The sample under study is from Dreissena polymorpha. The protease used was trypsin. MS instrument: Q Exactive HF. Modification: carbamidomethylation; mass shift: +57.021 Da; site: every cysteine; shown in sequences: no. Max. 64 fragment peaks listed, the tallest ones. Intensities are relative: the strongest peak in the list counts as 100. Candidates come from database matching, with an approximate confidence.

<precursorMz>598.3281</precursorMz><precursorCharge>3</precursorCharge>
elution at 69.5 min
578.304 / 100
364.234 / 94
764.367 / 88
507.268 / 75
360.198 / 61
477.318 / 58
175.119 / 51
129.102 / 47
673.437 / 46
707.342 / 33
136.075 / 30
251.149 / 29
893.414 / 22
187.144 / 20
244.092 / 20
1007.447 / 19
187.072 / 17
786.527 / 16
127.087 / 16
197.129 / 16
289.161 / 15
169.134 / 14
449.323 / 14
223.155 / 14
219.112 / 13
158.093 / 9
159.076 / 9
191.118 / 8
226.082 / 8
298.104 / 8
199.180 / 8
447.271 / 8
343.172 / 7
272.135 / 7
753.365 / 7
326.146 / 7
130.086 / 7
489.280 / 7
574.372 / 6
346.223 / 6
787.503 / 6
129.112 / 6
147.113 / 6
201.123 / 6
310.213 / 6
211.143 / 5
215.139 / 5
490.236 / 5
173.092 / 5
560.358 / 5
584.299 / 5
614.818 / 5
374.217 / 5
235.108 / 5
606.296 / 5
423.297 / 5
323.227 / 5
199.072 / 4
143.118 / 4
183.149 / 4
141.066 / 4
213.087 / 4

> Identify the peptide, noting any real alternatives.
- LLHLPVLNEGEAFANR, 99%

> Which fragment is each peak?
578.304 → y5
364.234 → b3
764.367 → y7
507.268 → y4
360.198 → y3
477.318 → b4
175.119 → y1
673.437 → b6
707.342 → y6
251.149 → internal LH
893.414 → y8
244.092 → internal NE
1007.447 → y9
187.072 → internal EG
786.527 → b7
197.129 → internal PV
289.161 → y2
169.134 → internal PV-CO
449.323 → a4
223.155 → internal LH-CO
219.112 → internal AF
158.093 → y1-NH3
159.076 → internal EG-CO
191.118 → internal AF-CO
226.082 → internal NE-H2O
199.180 → a2
447.271 → internal HLPV
343.172 → y3-NH3
272.135 → y2-NH3
574.372 → b5
346.223 → b3-H2O
129.112 → imm. R
310.213 → internal LPV
211.143 → internal LP
490.236 → y4-NH3
423.297 → internal LPVL
183.149 → internal LP-CO

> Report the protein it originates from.
Ankyrin (DPMN_032705, A0A9D4RI74), residues 54 to 69.

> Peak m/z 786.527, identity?
The m/z 786.527 peak is b7, meaning the first 7 residues (LLHLPVL), charge 1+.